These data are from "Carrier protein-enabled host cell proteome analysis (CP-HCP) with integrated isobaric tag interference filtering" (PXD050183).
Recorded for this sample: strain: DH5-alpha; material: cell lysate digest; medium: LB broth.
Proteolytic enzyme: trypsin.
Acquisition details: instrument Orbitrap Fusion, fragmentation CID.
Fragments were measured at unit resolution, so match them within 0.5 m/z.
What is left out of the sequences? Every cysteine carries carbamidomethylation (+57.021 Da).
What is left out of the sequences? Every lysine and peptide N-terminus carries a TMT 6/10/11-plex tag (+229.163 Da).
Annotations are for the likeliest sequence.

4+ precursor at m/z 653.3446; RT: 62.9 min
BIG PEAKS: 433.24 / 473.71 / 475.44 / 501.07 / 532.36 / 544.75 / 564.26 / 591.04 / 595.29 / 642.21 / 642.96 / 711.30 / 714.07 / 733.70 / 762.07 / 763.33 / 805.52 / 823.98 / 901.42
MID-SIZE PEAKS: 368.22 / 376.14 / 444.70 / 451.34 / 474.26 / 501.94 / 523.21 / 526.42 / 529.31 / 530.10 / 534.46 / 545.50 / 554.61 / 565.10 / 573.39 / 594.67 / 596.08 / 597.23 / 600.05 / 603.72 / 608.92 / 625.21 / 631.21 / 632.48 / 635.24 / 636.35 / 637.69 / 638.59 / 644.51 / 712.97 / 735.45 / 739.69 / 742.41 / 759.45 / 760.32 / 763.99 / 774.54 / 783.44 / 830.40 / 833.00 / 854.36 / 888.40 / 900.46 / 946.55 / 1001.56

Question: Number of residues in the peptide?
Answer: It has 22 residues.

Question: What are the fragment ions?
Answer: 376.14 y1, 475.44 y2, 735.45 y4, 946.55 y6, 733.70 y11++, 762.07 y12++, 805.52 y13++, 888.40 b8, 444.70 b8++, 1001.56 b9, 573.39 b11++, 711.30 b13++, 783.44 b15++, 833.00 b16++, 774.54 b15-H2O++, 823.98 b16-H2O++

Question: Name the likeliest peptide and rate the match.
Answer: AEGGTGDAISGFEGSVPNPYVK - near certain

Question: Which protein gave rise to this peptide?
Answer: 6-phospho-beta-glucosidase BglA (bglA, Q46829), residues 324 to 345.